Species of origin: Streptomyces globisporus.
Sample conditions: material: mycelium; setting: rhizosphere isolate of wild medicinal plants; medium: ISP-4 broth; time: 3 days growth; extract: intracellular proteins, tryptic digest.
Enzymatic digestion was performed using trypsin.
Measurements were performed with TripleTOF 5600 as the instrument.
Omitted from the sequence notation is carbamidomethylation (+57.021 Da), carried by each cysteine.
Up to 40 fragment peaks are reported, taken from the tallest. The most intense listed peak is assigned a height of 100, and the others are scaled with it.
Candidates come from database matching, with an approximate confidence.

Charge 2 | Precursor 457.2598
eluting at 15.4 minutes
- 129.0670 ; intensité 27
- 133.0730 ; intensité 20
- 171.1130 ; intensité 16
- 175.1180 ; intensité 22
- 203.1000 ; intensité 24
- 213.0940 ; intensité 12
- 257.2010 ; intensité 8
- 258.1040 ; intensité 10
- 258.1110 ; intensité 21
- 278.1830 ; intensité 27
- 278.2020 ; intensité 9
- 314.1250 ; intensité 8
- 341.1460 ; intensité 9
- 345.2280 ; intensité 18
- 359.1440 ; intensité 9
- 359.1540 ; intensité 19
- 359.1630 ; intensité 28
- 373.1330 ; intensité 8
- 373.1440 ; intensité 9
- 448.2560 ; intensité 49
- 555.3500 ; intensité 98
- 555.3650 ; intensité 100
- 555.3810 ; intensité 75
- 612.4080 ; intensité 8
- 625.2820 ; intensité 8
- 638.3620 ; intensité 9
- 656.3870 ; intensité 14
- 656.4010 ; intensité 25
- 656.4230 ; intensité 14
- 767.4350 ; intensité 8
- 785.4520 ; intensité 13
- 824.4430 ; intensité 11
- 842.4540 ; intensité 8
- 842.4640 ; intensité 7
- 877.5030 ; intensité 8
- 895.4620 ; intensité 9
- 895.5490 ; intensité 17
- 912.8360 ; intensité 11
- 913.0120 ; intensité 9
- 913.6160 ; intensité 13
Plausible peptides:
1. AGETPLAVR | firm, 99%
Modifications: none | Elemental formula: C39H68N12O13 | Calculated mass: 912.5029 Da | Mass error: +2.4 ppm | Matched intensity: 44% | Cleavages seen: 6 of 8 | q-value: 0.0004 | From protein: Hydrolytic protein (SGL43_00348, A0ABM9GPQ6) | Protein's organism: Streptomyces globisporus | Precursor neutral mass: 912.505 Da
Peak annotations:
| m/z | ion |
|---|---|
| 129.0670 | b2 |
| 171.1130 | internal AV |
| 175.1180 | y1 |
| 258.1110 | b3 |
| 278.1830 | y5^2+ |
| 341.1460 | b4-H2O |
| 345.2280 | y3 |
| 359.1540 | b4 |
| 448.2560 | precursor-H2O^2+ |
| 555.3650 | y5 |
| 656.4010 | y6 |
| 767.4350 | y7-H2O |
| 785.4520 | y7 |
| 842.4640 | y8 |